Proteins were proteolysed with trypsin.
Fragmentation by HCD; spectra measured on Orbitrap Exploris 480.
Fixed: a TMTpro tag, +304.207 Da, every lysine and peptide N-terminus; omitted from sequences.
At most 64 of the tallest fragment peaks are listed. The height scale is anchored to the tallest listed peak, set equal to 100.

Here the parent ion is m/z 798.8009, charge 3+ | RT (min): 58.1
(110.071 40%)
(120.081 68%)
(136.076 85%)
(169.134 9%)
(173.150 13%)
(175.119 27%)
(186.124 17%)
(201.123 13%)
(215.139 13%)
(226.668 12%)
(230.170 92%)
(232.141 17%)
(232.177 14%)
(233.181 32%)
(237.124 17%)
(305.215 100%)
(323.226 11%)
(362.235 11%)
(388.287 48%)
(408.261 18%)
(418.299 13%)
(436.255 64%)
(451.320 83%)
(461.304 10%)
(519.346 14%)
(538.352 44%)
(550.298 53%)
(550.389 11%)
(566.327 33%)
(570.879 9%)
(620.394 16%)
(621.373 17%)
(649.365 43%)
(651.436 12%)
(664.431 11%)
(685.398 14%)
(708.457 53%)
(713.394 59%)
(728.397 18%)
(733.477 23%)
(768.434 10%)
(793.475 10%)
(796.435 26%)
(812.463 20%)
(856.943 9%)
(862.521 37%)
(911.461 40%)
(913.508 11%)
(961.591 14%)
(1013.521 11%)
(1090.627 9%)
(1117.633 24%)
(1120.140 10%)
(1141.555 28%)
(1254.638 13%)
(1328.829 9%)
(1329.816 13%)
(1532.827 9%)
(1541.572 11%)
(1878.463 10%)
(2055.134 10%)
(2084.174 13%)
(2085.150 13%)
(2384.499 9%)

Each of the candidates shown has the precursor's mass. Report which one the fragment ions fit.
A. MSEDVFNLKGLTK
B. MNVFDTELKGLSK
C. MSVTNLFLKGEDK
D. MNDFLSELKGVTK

The answer is MNVFDTELKGLSK, option B.

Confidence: high
Peak labels: imm. F (120.081); whole tag (305.215); a1 (408.261); b1 (436.255); y1 (451.320); y2 (538.352); b2 (550.298); y5++ (570.879); a3 (621.373); b3 (649.365); y3 (651.436); y4 (708.457); a4 (768.434); b4 (796.435); b5 (911.461); b7 (1141.555); b8 (1254.638)